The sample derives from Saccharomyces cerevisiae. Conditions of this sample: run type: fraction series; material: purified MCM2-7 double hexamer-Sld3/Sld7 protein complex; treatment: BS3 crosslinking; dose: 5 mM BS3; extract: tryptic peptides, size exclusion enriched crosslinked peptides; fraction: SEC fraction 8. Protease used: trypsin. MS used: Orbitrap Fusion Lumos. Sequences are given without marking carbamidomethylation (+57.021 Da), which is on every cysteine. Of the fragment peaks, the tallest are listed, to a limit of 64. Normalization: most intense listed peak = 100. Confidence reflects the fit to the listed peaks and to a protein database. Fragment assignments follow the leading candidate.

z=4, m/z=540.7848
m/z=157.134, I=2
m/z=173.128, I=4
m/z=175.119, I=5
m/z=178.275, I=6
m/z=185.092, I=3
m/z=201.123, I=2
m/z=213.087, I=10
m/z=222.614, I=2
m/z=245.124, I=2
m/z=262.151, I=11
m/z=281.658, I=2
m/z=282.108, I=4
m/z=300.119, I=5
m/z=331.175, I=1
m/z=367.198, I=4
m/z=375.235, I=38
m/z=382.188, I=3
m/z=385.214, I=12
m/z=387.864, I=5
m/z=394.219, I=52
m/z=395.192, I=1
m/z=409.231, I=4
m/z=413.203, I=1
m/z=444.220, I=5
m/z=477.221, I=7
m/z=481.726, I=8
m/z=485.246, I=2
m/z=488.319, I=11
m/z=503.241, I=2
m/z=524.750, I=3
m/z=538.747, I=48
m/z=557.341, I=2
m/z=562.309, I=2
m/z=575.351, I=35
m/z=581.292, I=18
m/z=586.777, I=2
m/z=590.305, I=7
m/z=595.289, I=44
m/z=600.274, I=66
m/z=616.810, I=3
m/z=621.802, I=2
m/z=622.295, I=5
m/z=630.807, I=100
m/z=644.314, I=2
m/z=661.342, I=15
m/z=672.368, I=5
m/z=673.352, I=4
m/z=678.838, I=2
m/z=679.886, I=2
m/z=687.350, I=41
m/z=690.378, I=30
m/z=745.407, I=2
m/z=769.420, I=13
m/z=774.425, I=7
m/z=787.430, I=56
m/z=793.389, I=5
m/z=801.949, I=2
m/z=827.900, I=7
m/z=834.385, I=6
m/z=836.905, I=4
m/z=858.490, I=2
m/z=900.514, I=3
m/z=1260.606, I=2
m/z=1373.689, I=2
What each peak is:
* 630.81 = b11++
* 600.27 = b5+
* 787.43 = y7+
* 394.22 = y7++
* 538.75 = b9++
* 595.29 = b10++
* 687.35 = b12++
* 375.24 = y3+
* 575.35 = y5+
* 690.38 = y6+
* 661.34 = int(PHQNIA)
* 769.42 = y7-H2O+
* 385.21 = y7-H2O++
* 262.15 = y2+
* 488.32 = y4+
* 213.09 = int(DP)
* 481.73 = b8++
* 590.31 = int(PHQNI)
* 477.22 = int(PHQN)
* 827.90 = b15-H2O++
* 834.39 = b7+
* 175.12 = y1+
* 793.39 = b14++
* 622.30 = b11-NH3++
* 300.12 = int(PDS)
* 672.37 = y6-H2O+
* 173.13 = int(SL-CO)
* 836.91 = b15++
* 673.35 = y6-NH3+
* 282.11 = int(PDS-H2O)
* 185.09 = int(DP-CO)
* 900.51 = y8+
* 1373.69 = b12+
* 485.25 = b4+
* 201.12 = int(SL)
* 1260.61 = b11+
* 245.12 = y2-NH3+
* 621.80 = b11-H2O++
* 557.34 = y5-H2O+
* 678.84 = b12-NH3++
* 586.78 = b10-NH3++
* 413.20 = int(LPDS)
Candidate: DVNRDPHQNIALPDSLLSR
Confidence: 0.99
Runners-up: -
Bond coverage: 14 of 18
Organism: Saccharomyces cerevisiae
Measured neutral mass: 2159.110 Da
Termini: one end was not made by the enzyme